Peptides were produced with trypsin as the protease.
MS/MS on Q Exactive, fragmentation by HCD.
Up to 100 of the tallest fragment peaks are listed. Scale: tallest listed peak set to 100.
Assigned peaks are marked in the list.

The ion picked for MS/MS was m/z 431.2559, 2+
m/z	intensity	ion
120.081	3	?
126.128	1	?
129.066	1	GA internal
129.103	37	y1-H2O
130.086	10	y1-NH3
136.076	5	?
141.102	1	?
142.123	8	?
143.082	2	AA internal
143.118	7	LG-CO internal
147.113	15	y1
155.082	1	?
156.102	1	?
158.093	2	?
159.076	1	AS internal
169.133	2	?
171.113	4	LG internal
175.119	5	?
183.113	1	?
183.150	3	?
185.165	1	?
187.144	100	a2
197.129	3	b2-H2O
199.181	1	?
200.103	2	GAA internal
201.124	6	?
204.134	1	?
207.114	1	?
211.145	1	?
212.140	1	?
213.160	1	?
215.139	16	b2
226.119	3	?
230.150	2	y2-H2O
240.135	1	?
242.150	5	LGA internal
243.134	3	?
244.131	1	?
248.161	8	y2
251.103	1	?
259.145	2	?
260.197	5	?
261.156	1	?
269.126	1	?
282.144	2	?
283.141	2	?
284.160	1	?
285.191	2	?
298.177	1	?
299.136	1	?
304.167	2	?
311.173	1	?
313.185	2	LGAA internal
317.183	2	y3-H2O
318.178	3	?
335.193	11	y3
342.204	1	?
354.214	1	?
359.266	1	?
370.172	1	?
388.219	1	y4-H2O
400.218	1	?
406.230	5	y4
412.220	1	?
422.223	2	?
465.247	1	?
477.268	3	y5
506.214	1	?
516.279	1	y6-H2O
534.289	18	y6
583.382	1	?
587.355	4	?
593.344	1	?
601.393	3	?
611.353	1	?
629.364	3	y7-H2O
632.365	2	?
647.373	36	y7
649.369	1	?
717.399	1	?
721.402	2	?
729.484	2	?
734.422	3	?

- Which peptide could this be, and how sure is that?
  TILGAASTK, confident, 99%

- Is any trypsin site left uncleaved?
  It has none.

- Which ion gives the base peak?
  The identity of the m/z 187.144 peak is a2: the first 2 residues (TI), charge 1+, minus CO.

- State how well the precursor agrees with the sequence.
  Taking 431.2556 as the calculated m/z, the error equals +0.6 ppm.